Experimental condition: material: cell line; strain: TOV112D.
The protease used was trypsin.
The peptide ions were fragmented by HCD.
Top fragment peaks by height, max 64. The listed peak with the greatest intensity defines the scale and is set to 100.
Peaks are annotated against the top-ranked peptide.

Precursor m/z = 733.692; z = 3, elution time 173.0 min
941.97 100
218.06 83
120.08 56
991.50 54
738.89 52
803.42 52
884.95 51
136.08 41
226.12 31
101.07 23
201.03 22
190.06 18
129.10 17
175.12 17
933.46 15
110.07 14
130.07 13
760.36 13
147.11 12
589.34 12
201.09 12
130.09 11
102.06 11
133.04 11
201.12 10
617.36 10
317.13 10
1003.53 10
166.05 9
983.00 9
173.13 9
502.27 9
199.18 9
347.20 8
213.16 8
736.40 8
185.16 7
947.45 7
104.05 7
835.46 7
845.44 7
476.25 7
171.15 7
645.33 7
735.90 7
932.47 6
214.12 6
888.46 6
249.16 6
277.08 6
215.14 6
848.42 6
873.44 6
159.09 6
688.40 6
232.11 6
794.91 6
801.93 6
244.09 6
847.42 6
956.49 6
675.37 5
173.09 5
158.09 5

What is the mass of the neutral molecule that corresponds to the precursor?
A neutral mass of 2198.054 Da follows from (m/z − 1.00728) × 3.

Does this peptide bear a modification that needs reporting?
Yes. To be listed: carbamidomethylation on C2.

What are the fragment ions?
175.12 = y1 +R; 347.20 = y3 +TA; 476.25 = y4 +E; 589.34 = y5 +I; 688.40 = y6 +V; 835.46 = y7 +F; 617.36 = y10++ +RIE; 738.89 = y13++ +GAD; 803.42 = y14++ +E; 884.95 = y15++ +Y; 941.97 = y16++ +N; 991.50 = y17++ +V; 218.06 = b2 +GC(cam); 317.13 = b3 +V; 158.09 = y1-NH3; 794.91 = y14-NH3++; 933.46 = y16-NH3++; 983.00 = y17-NH3++; 190.06 = a2; 173.09 = TA internal; 185.16 = VI-CO internal; 213.16 = VI internal; 214.12 = VN internal; 244.09 = GAD internal; 102.06 = E immonium; 120.08 = F immonium; 133.04 = C(cam) immonium; 136.08 = Y immonium

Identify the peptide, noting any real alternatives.
GC(cam)VNYEGADRIEFVIETAR
Reliability: almost certain
Lower-ranked matches: none in contention